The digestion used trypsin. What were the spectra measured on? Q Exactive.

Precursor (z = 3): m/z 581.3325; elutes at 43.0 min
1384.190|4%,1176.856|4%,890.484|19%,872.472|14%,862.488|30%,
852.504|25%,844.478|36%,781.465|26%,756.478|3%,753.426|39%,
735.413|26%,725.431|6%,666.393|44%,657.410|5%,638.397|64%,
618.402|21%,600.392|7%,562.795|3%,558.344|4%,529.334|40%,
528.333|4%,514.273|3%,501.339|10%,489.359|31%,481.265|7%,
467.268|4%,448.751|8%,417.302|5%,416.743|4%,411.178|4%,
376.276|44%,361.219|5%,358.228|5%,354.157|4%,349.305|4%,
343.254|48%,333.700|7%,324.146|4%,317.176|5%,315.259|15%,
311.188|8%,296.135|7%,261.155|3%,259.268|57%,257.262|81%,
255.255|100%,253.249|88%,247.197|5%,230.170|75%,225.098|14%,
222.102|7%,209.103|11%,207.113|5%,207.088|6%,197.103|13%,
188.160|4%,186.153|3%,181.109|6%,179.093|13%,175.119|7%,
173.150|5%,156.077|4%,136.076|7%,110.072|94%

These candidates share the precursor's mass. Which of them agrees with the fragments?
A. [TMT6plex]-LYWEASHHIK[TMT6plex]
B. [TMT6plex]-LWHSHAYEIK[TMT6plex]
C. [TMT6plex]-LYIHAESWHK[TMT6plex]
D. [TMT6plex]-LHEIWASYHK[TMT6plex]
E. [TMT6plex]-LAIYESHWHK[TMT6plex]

B: [TMT6plex]-LWHSHAYEIK[TMT6plex]. Ion matches (b and y): 3 for A, 13 for B, 2 for C, 2 for D and 2 for E.

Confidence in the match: confident, 99%
Interpreted peaks: Imm-H (110.072), whole tag (230.170), a3 (638.397), b1 (343.254), b3 (666.393), y1 (376.276), b2 (529.334), b4 (753.426), y2 (489.359), a5 (862.488), b4-H2O (735.413), y4 (781.465), y5 (852.504), y3 (618.402), b5 (890.484), a1 (315.259), internal-HS (225.098), b5-H2O (872.472), internal-HS-CO (197.103), internal-HA (209.103), a2 (501.339), y3-H2O (600.392), b3 2+ (333.700), internal-SHA (296.135), Imm-Y (136.076), b6 2+ (481.265), internal-HA-CO (181.109), a4 (725.431), internal-HS-H2O (207.088), internal-WHS (411.178), internal-WH (324.146), b7 2+ (562.795)